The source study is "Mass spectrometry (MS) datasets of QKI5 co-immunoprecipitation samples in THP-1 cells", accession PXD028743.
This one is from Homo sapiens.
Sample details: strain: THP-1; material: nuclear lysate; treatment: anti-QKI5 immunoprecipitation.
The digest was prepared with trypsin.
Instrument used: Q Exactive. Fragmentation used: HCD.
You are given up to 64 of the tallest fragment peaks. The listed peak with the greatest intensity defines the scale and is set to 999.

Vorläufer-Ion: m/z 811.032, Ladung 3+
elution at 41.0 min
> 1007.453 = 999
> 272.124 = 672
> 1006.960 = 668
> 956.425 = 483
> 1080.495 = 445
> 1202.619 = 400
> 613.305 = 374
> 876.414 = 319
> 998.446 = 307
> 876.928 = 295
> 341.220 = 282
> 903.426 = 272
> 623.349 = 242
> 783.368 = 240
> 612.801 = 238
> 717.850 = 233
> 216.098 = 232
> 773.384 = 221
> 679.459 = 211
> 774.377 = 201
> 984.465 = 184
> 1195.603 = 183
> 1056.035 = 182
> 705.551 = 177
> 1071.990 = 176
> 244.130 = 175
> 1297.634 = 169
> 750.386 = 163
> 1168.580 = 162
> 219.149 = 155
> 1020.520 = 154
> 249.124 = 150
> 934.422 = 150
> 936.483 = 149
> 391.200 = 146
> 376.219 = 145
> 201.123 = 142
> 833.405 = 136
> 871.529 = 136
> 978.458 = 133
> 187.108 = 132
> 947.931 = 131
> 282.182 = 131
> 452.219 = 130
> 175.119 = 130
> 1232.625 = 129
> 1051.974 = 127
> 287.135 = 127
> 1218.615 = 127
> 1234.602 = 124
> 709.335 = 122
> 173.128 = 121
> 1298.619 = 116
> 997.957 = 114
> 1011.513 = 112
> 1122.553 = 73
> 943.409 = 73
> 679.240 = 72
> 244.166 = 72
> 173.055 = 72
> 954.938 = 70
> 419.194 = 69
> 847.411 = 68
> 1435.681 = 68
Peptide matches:
1) GDVFTC(cam)SVMHEALHNH(cam)YTQK (0.70)
Precursor neutral mass: 2430.074 Da
Annotated peaks:
- b2, 173.055
- a3, 244.130
- b3, 272.124
- y3, 376.219
- a4, 391.200
- b4, 419.194
- y11-NH3++, 709.335
- y11++, 717.850
- y12-H2O++, 774.377
- y12++, 783.368
- y6, 847.411
- y14++, 876.414
- y15-NH3++, 947.931
- y15++, 956.425
- y7, 984.465
- y16-H2O++, 997.957
- y16-NH3++, 998.446
- y16++, 1006.960
- y16++ isotope, 1007.453
- y17-NH3++, 1071.990
- y17++, 1080.495
- y9, 1168.580
- y10, 1297.634